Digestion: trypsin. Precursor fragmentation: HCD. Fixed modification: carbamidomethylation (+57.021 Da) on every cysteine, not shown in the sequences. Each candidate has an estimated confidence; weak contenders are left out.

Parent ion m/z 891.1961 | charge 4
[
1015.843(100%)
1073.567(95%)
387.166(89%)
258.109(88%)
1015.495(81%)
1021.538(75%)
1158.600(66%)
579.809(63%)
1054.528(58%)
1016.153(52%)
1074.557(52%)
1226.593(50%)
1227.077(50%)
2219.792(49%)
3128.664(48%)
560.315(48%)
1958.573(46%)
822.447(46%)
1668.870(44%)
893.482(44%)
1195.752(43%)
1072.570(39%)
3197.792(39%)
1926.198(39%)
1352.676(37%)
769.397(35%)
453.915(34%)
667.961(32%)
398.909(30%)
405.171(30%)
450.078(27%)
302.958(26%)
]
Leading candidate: EQFISAIAHLMQTDDEFVSQIHQAYVSALNR
Match probability: 0.90
Could also be: n/a
Molecular formula: C157H241N43O50S; Monoisotopic mass: 3560.7358 Da; Bond coverage: 9 of 30; Residues whose order the peaks leave open: E1-Q2, S5-L10, M11-I21, Y25-V26, S27-R31
Assignments: b2 258.109 | b3-H2O 387.166 | b3 405.171 | y5 560.315 | y10 2+ 579.809 | y7 822.447 | y8 893.482 | y27 3+ 1015.495 | y9 1021.538 | y10 1158.600 | y21 2+ 1226.593 | b12-NH3 1352.676